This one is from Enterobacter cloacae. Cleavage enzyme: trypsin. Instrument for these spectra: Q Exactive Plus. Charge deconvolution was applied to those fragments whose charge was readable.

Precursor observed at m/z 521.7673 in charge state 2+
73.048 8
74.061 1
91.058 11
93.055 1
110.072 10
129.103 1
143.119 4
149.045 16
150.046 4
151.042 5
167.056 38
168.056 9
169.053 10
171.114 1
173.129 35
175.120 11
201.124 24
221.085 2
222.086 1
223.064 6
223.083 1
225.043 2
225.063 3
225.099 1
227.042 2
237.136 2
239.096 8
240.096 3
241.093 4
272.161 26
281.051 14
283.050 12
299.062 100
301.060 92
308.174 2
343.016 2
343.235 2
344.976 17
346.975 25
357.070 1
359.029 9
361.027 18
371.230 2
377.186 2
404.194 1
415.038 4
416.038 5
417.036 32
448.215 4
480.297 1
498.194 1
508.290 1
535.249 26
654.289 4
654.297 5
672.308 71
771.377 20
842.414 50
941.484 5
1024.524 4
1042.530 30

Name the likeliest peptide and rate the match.
- TVAVHSSADR, near certain

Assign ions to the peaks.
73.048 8 ?
74.061 1 a1
91.058 11 ?
93.055 1 ?
110.072 10 Imm-H
129.103 1 ?
143.119 4 ?
149.045 16 ?
150.046 4 ?
151.042 5 ?
167.056 38 ?
168.056 9 ?
169.053 10 ?
171.114 1 ?
173.129 35 a2
175.120 11 y1
201.124 24 b2
221.085 2 ?
222.086 1 ?
223.064 6 ?
223.083 1 ?
225.043 2 ?
225.063 3 ?
225.099 1 ?
227.042 2 ?
237.136 2 ?
239.096 8 ?
240.096 3 ?
241.093 4 ?
272.161 26 b3
281.051 14 ?
283.050 12 ?
299.062 100 ?
301.060 92 ?
308.174 2 int(AVH)
343.016 2 ?
343.235 2 a4
344.976 17 ?
346.975 25 ?
357.070 1 ?
359.029 9 ?
361.027 18 ?
371.230 2 b4
377.186 2 y7-18^2
404.194 1 ?
415.038 4 ?
416.038 5 ?
417.036 32 ?
448.215 4 y4
480.297 1 a5
498.194 1 ?
508.290 1 b5
535.249 26 y5
654.289 4 ?
654.297 5 y6-18
672.308 71 y6
771.377 20 y7
842.414 50 y8
941.484 5 y9
1024.524 4 ?
1042.530 30 parent

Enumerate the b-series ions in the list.
b2, b3, b4 and b5.